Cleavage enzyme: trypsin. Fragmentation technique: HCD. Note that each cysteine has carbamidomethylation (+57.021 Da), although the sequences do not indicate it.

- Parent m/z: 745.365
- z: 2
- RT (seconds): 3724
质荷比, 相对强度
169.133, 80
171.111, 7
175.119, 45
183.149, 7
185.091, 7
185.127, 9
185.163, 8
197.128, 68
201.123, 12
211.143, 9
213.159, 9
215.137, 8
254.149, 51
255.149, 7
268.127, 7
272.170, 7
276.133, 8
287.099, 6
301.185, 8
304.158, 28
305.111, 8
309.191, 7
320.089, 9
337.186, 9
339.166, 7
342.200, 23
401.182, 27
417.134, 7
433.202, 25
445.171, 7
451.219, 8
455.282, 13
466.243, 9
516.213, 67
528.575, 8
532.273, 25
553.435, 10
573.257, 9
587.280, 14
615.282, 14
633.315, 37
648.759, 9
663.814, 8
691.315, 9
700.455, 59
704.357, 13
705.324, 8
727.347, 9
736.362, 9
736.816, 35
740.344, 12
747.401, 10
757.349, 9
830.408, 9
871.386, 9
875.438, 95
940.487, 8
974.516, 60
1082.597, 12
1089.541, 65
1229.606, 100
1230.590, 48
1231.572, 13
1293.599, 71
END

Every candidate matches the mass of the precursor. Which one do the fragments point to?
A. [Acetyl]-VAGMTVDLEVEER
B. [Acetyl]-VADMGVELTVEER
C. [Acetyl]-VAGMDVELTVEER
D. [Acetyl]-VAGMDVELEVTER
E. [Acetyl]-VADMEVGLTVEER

C = [Acetyl]-VAGMDVELTVEER. b and y ions matched: 6 for A, 9 for B, 11 for C, 9 for D and 5 for E.

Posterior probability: 99%
Annotated peaks:
- 175.12: y1
- 304.16: y2
- 433.20: y3
- 532.27: y4
- 633.32: y5
- 875.44: y7
- 974.52: y8
- 1089.54: y9
- 401.18: b4
- 516.21: b5
- 615.28: b6
- 185.13: a2
- 736.36: precursor-H2O++
- 342.20: internal VEL